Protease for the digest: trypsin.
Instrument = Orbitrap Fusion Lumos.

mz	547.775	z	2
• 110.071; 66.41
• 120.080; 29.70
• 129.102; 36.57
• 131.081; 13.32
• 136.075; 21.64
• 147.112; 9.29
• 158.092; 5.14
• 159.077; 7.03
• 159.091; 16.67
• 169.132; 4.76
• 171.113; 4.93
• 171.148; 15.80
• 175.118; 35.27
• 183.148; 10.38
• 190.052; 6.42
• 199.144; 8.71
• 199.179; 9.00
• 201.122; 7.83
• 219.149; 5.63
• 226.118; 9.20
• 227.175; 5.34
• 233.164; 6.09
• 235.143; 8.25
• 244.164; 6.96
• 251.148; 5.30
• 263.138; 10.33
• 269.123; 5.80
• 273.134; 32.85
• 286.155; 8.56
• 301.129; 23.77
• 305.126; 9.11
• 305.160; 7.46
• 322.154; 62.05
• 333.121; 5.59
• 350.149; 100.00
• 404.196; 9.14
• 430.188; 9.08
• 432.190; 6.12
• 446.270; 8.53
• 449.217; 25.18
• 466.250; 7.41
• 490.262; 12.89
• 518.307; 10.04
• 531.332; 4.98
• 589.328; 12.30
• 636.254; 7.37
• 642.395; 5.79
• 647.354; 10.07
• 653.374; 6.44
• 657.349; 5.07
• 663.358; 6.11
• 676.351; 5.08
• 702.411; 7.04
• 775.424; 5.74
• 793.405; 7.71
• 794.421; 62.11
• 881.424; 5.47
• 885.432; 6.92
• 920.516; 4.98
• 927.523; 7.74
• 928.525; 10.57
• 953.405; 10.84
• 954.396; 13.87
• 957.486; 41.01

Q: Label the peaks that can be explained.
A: y1 = 175.118; y4 = 518.307; y5 = 647.354; y6 = 794.421; y7 = 957.486; b2 = 301.129; y1-NH3 = 158.092; y4-NH3 2+ = 251.148; b3-H2O = 430.188; a2 = 273.134; imm. H = 110.071; imm. F = 120.080; imm. Y = 136.075

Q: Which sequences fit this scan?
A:
1. HYFEVLMR | 0.99